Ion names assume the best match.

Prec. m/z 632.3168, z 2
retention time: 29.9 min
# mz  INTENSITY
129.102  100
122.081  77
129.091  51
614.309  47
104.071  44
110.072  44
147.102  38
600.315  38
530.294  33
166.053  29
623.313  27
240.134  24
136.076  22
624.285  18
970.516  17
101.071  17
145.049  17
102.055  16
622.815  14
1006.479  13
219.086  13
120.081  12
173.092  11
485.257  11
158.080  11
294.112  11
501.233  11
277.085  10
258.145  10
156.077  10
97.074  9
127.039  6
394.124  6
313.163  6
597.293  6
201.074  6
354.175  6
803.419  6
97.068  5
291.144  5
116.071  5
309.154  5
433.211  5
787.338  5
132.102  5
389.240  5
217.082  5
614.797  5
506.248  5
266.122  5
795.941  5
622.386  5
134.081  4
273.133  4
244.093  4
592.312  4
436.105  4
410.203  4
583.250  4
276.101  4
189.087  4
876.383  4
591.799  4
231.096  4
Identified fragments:
m/z 101.071: Q immonium
m/z 102.055: E immonium
m/z 166.053: y1+
m/z 240.134: b2-H2O+
m/z 258.145: b2+
m/z 276.101: y2-H2O+
m/z 277.085: y2-NH3+
m/z 294.112: y2+
m/z 597.293: b5-NH3+
m/z 600.315: prec-CH4SO++
m/z 614.309: b5+
m/z 623.313: prec-H2O++
m/z 876.383: y7-NH3+
m/z 970.516: b8+
m/z 1006.479: y8+
Likeliest peptide: KEIQDKLDQM[Oxidation]
Confidence: 90%
Modifications: oxidation on M10
Chemical formula: C52H90N14O20S
Monoisotopic mass: 1262.6177 Da
Matched intensity: 28%
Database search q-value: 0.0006
Species: Homo sapiens
Stretches of unproven order: K1-E2, I3-D5, K6-D8

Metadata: Species of origin: Homo sapiens. HLA class I peptides immunopurified from 1x10^9 cells with W6/32 antibody, eluted with 1% TFA, 5 kDa filtered; Reprosil C18-Aqua capillary column, 180 min 7-40% acetonitrile gradient, Q Exactive Plus data-dependent MS/MS. Sample conditions: strain: HMy2.C1R transfected with HLA-B*40:02; material: B lymphoblastoid cells; extract: HLA class I-bound peptides (W6/32 immunoaffinity, acid elution). No protease was added before measurement. Fragment ions were generated by HCD.